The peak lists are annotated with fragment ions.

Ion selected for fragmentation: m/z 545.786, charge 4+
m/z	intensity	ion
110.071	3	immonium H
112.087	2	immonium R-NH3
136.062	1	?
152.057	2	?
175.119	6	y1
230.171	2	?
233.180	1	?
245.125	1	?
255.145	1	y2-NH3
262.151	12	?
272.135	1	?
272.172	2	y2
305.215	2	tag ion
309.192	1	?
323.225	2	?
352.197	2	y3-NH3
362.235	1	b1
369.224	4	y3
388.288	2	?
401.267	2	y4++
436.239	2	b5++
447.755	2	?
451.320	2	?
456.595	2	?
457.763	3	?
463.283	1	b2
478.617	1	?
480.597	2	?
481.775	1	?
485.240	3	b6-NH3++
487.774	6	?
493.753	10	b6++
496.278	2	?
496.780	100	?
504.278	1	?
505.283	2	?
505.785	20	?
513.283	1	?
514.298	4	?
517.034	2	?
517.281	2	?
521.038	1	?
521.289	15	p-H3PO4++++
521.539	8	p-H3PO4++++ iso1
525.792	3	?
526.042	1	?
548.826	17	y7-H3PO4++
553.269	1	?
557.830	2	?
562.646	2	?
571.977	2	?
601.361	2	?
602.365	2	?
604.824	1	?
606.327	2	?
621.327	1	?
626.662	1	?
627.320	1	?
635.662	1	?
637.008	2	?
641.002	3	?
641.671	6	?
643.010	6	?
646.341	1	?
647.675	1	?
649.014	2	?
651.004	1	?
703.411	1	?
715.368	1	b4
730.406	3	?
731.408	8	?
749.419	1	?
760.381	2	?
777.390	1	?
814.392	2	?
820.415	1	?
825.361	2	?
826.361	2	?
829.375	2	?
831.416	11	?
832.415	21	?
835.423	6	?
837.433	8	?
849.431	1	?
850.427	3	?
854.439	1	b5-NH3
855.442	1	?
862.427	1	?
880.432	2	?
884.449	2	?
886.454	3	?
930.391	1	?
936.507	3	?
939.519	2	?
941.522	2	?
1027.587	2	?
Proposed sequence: (+304.21)-GTHDRDPS(+79.97)EK(+304.21)PPR
Reliability: near certain, 99%
Elemental formula: C77[13C]14H149N24[15N]4O31P | Monoisotopic mass: 2179.1032 Da | Bond coverage: 9 of 12 | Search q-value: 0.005 | From protein: Cytoplasmic 60S subunit biogenesis factor ZNF622 (ZNF622, Q969S3) | Residues: 167-179 | Precursor neutral mass: 2179.115 Da

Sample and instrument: Source organism: Homo sapiens. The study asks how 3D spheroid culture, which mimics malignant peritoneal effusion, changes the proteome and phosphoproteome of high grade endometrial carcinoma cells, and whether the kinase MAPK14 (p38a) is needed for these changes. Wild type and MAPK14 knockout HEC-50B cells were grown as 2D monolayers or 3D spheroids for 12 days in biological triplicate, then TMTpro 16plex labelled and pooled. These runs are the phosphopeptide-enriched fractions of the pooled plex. The sample: strain: HEC-50B; material: cells; time: 12 days culture; extract: phosphopeptides (Fe-NTA enrichment); mixed conditions: wild type and MAPK14 knockout, 2D monolayer and 3D spheroid; fraction: 3. enzyme=trypsin. Spectra were acquired by HCD fragmentation; the instrument was Orbitrap Exploris 480.